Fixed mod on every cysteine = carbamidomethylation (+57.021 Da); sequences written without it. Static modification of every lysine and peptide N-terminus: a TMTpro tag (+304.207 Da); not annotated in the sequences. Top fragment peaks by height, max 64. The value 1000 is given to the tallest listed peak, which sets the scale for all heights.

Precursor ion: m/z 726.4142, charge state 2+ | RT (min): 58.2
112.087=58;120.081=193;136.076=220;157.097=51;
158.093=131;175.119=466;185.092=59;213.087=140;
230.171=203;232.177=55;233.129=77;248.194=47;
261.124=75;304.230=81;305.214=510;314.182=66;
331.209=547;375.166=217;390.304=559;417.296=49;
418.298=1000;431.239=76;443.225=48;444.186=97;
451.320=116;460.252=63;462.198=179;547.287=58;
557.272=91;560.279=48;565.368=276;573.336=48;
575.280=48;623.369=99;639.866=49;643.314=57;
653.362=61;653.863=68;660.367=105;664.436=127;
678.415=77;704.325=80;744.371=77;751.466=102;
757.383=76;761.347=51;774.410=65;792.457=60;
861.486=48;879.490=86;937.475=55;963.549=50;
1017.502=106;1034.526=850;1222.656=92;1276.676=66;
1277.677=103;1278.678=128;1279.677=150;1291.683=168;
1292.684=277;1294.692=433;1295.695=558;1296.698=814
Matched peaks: y1 (175.119); y3 (331.209); y4 (460.252); y5 (573.336); y6 (660.367); y7 (774.410); y8 (937.475); y9 (1034.526); b1 (418.298); b3 (678.415); b4 (792.457); b5 (879.490); y1-NH3 (158.093); y3-NH3 (314.182); y4-NH3 (443.225); y7-NH3 (757.383); y9-NH3 (1017.502); b5-H2O (861.486); a1 (390.304); int. GV (157.097); int. PY-CO (233.129); int. PY (261.124); int. PYN (375.166); int. PYNS (462.198); int. PYNSI (575.280); int. PYNSIE (704.325); imm(R-NH3) (112.087); imm(Y) (136.076); cleaved tag (305.214)
Candidate peptides:
  LPYNSIEGVR (99%)
Molecular formula: C59[13C]7H107N15[15N]2O19
Monoisotopic mass: 1450.8105 Da
Share of listed intensity explained: 54%
Backbone bonds with an ion: 8 of 9
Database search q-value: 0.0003
Observed mass: 1450.814 Da
Stretches of unproven order: G8-V9

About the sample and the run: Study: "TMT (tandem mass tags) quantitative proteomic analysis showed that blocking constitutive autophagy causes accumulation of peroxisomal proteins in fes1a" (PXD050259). Material from Arabidopsis thaliana was analysed. Conditions of this sample: material: seedlings; medium: MS solid medium. Peptides were generated by digestion with trypsin. How were the spectra acquired? On Q Exactive HF, using HCD.